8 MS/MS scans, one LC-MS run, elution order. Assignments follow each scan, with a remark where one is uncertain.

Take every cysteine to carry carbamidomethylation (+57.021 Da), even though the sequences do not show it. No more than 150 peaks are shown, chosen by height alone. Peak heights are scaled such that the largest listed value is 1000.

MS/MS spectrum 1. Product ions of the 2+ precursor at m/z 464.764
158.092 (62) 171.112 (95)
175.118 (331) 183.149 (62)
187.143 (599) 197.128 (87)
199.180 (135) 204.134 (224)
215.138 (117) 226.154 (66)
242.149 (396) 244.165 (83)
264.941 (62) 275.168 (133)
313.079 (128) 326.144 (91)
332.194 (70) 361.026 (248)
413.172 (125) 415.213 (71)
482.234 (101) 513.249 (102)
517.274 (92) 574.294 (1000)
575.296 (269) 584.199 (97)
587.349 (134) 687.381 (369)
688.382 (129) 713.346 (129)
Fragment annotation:
GL internal	171.112
y(2)	204.134
b(3)	242.149
y(3)	275.168
y(4)	332.194
y(6)	517.274
y(7)	574.294
y(7) M+1	575.296
y(8)	687.381
y(8) M+1	688.382
Peptide matches:
1. AGLIGANGAGK | secure
Modifications: none; Monoisotopic mass: 927.5138 Da; Backbone bonds with an ion: 6 of 10

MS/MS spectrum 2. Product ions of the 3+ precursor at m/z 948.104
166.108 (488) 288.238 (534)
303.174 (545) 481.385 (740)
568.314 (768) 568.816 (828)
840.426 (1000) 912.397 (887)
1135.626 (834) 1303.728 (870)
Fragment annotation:
y(2)	303.174
y(10)++	568.314
y(10)++ M+1	568.816
y(7)	840.426
y(10)	1135.626
y(12)	1303.728
Peptide matches:
1. VGDGDSGPNTGGM(ox)GAYSPAPVVTAEVHQR | uncertain

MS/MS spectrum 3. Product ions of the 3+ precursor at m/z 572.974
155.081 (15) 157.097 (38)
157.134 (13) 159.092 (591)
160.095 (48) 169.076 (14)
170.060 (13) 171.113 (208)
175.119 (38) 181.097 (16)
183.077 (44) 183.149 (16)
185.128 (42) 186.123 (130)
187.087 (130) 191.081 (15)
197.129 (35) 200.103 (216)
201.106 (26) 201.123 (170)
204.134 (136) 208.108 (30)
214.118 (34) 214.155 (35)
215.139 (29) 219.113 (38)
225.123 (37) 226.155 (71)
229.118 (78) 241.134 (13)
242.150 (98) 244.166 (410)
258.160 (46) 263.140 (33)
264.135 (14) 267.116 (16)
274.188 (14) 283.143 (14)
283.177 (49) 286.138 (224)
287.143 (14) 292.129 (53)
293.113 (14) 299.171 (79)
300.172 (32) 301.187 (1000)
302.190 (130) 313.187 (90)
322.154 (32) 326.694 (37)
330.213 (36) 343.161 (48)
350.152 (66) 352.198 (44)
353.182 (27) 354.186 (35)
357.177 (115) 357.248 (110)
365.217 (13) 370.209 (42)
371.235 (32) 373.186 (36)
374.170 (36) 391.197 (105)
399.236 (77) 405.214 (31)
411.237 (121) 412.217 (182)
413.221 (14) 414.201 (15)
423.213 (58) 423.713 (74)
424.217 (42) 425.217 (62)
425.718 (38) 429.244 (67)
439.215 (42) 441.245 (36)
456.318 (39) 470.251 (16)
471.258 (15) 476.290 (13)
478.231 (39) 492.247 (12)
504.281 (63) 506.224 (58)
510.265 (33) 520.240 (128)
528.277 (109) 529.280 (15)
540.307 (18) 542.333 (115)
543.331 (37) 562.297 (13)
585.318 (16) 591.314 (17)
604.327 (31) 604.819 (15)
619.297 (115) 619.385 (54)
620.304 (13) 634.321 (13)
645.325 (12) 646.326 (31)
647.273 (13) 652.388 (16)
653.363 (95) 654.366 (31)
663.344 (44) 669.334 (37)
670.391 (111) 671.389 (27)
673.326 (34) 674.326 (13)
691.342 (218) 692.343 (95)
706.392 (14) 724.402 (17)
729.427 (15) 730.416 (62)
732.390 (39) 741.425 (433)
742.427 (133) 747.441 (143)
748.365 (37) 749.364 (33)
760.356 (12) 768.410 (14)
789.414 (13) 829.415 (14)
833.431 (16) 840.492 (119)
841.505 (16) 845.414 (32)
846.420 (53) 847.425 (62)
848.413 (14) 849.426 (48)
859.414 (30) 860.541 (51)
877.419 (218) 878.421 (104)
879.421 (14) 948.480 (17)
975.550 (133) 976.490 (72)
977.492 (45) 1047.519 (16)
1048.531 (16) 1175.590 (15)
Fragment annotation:
PG internal	155.081
GV internal	157.097
immonium W	159.092
immonium W M+1	160.095
VA internal	171.113
b(2)	186.123
AQ internal	200.103
AQ internal M+1	201.106
VE-CO internal	201.123
y(2)	204.134
GGV internal	214.118
QI-CO internal	214.155
VE internal	229.118
QI internal	242.150
b(4)-NH3	283.143
y(3)-H2O	283.177
GVE internal	286.138
GVE internal M+1	287.143
EY internal	293.113
VAQ internal	299.171
VAQ internal M+1	300.172
y(3)	301.187
y(3) M+1	302.190
AQI internal	313.187
YW-CO internal	322.154
GGVE internal	343.161
YW internal	350.152
QIQ internal	370.209
b(5)	399.236
y(4)-H2O	411.237
y(4)-NH3	412.217
y(4)-NH3 M+1	413.221
y(4)	429.244
b(8)++	439.215
AQIQ internal	441.245
b(6)-H2O	510.265
b(6)	528.277
b(6) M+1	529.280
y(5)	542.333
y(6)-NH3	653.363
y(6)-NH3 M+1	654.366
a(7)	663.344
y(6)	670.391
y(6) M+1	671.389
b(7)-H2O	673.326
b(7)-H2O M+1	674.326
b(7)	691.342
b(7) M+1	692.343
y(7)-NH3	724.402
y(7)	741.425
y(7) M+1	742.427
y(8)	840.492
a(8)	849.426
b(8)-H2O	859.414
b(8)	877.419
b(8) M+1	878.421
b(8) M+2	879.421
b(9)	976.490
b(9) M+1	977.492
b(10)	1047.519
b(10) M+1	1048.531
b(11)	1175.590
Peptide matches:
1. GKGGVEYWVAQIQPGK | secure
Modifications: none; Monoisotopic mass: 1715.8995 Da; Backbone bonds with an ion: 11 of 15

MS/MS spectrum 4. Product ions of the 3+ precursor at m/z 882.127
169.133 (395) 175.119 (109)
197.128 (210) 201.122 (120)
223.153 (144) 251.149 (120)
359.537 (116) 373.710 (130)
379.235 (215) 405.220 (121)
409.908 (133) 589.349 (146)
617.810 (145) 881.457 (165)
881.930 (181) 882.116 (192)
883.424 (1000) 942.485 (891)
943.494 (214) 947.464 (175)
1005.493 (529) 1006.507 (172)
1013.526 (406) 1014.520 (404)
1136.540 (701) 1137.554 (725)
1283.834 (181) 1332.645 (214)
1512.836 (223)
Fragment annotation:
PV-CO internal	169.133
PV internal	197.128
VT internal	201.122
b(4)	405.220
b(6)	589.349
y(8)	942.485
y(8) M+1	943.494
b(10)	1005.493
y(9)	1013.526
y(9) M+1	1014.520
b(11)	1136.540
b(13)	1332.645
Peptide matches:
1. HGPLALVDSDMPVVTVAPNNELVEK | probable
Modifications: none; Monoisotopic mass: 2643.3578 Da; Backbone bonds with an ion: 7 of 24

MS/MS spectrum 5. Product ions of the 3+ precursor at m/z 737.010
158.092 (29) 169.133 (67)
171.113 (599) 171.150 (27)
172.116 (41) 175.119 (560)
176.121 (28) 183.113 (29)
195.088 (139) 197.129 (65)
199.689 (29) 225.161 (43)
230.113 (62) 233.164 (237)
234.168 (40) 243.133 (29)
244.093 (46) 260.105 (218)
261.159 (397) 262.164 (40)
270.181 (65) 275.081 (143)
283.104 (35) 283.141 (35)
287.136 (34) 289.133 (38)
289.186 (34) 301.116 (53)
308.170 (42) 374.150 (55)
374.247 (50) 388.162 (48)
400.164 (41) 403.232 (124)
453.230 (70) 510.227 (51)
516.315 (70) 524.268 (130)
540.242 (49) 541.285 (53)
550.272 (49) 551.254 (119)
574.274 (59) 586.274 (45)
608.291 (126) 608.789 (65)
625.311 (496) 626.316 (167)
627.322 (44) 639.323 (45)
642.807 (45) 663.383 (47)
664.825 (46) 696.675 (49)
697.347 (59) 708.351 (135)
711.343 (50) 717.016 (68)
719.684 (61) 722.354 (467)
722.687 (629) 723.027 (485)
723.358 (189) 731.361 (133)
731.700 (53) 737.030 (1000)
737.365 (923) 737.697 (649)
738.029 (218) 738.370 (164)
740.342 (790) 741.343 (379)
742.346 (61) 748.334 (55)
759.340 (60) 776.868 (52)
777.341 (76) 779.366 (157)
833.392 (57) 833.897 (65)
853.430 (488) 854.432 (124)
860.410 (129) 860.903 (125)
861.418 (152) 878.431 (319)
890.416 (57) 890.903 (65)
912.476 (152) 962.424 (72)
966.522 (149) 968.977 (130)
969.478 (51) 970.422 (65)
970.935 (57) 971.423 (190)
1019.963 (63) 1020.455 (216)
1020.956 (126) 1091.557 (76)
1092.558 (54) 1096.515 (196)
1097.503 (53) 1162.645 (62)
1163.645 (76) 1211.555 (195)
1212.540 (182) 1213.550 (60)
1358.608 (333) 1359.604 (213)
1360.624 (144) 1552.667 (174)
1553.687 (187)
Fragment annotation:
y(1)-NH3	158.092
b(2)	171.113
b(2) M+1	172.116
y(1)	175.119
y(1) M+1	176.121
GH internal	195.088
EI internal	243.133
NE internal	244.093
VC internal	260.105
b(3)	270.181
CN internal	275.081
y(2)-NH3	289.133
IGH internal	308.170
VCN internal	374.150
HFD internal	400.164
y(3)	453.230
y(4)	524.268
y(9)-NH3++	540.242
y(5)-NH3	608.291
y(5)	625.311
y(5) M+1	626.316
y(5) M+2	627.322
b(6)-H2O	639.323
b(7)-NH3	697.347
y(6)	740.342
y(6) M+1	741.343
y(6) M+2	742.346
y(12)++	748.334
y(14)++	833.392
y(14)++ M+1	833.897
y(7)	853.430
y(7) M+1	854.432
y(15)++	890.416
y(16)++	970.422
y(17)++	1019.963
y(9)	1096.515
y(10)	1211.555
y(11)	1358.608
y(11) M+1	1359.604
y(13)	1552.667
Peptide matches:
1. AVVCNIGHFDNEIDTAFMR | secure
Modifications: only the fixed ones; Monoisotopic mass: 2208.0092 Da; Backbone bonds with an ion: 15 of 18

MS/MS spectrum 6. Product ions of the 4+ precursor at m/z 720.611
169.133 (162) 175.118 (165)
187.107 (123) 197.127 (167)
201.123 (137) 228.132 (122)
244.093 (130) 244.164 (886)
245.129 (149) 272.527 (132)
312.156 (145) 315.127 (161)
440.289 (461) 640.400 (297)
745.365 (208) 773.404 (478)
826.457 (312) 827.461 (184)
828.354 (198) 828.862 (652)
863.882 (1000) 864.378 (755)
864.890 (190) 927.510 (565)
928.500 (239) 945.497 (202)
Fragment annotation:
PV-CO internal	169.133
PV internal	197.127
SL internal	201.123
y(2)	244.164
b(2)	245.129
PVD internal	312.156
y(4)	440.289
y(6)	640.400
y(8)	826.457
y(8) M+1	827.461
b(16)++	828.354
b(17)++	863.882
b(17)++ M+1	864.378
y(9)	927.510
y(19)-H2O++	945.497
Peptide matches:
1. FPVDGEVLDGSSHADEALITGESLPVPK | probable
Modifications: none; Monoisotopic mass: 2878.4236 Da; Backbone bonds with an ion: 8 of 27

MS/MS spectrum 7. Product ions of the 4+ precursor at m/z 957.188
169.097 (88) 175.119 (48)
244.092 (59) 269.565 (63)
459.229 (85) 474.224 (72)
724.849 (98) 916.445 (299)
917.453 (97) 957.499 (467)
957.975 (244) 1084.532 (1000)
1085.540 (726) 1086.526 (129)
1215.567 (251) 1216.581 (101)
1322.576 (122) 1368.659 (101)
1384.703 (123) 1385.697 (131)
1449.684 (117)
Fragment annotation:
PA internal	169.097
y(1)	175.119
DQ internal	244.092
DVLM internal	459.229
y(7)	916.445
y(7) M+1	917.453
y(9)	1084.532
y(9) M+1	1085.540
y(10)	1215.567
Peptide matches:
1. AKPEDQGAGDQGLM(ox)FGYASNETDVLMPAPICFSHR | uncertain

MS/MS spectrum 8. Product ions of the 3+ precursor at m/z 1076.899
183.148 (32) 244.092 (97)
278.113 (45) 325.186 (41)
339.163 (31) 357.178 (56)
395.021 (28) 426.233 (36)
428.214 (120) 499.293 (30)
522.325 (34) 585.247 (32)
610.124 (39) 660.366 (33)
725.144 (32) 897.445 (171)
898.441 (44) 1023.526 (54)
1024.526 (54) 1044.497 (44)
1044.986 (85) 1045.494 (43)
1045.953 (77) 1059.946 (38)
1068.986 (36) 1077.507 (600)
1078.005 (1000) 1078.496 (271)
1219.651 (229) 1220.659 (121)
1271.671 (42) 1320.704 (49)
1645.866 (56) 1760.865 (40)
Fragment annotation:
PLN internal	325.186
LNE-H2O internal	339.163
LNE internal	357.178
PLNT internal	426.233
b(4)	428.214
y(4)	522.325
PVTGDD internal	585.247
y(9)	1023.526
y(9) M+1	1024.526
y(11)	1219.651
y(11) M+1	1220.659
y(12)	1320.704
Peptide matches:
1. ALNELFPDWKELGAPLNTPVTGDDIYVLK | uncertain

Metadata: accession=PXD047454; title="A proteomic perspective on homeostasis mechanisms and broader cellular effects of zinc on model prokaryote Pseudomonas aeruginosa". Sample organism: Pseudomonas aeruginosa PAO1. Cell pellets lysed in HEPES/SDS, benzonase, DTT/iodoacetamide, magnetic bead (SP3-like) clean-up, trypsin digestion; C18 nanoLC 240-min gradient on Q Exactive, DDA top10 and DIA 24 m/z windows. Proteolysis: trypsin. Measurements were performed with Q Exactive as the instrument.